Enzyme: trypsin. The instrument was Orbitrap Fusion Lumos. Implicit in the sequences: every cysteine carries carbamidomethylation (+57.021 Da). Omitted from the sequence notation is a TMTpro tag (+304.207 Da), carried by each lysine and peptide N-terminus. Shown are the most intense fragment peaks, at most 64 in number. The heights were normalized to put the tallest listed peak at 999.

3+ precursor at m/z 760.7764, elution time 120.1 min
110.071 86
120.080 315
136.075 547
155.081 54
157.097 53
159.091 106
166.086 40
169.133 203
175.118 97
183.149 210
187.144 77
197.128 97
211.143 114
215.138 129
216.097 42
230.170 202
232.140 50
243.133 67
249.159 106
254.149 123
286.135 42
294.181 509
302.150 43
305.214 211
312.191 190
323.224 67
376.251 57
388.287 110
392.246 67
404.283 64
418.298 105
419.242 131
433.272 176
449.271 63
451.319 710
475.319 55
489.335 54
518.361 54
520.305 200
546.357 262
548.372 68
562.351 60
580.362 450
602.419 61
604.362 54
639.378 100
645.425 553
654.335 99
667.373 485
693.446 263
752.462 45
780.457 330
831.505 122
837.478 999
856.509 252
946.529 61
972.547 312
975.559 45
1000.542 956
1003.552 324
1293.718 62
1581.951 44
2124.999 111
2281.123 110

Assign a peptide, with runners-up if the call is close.
SQFIGYPITLYLEK (0.99)

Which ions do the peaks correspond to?
120.080  immonium F
136.075  immonium Y
183.149  PI-CO internal
187.144  IT-CO internal
197.128  IT-H2O internal
211.143  PI internal
215.138  IT internal
243.133  LE internal
294.181  PIT-H2O internal
305.214  intact tag
312.191  PIT internal
392.246  b1
451.319  y1
520.305  b2
562.351  y2-H2O
580.362  y2
639.378  a3
667.373  b3
693.446  y3
752.462  a4
780.457  b4
837.478  b5
856.509  y4
972.547  a6
1000.542  b6
1293.718  b9-H2O

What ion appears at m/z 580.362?
mz=580.362; ion=y2; description=the last 2 residues (EK), charge 1+

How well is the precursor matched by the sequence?
Calc. m/z 760.7760, error +0.5 ppm.

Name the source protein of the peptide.
Heat shock protein HSP 90-beta (Hsp90ab1, P11499), residues 206 to 219.

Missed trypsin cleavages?
Count: 0.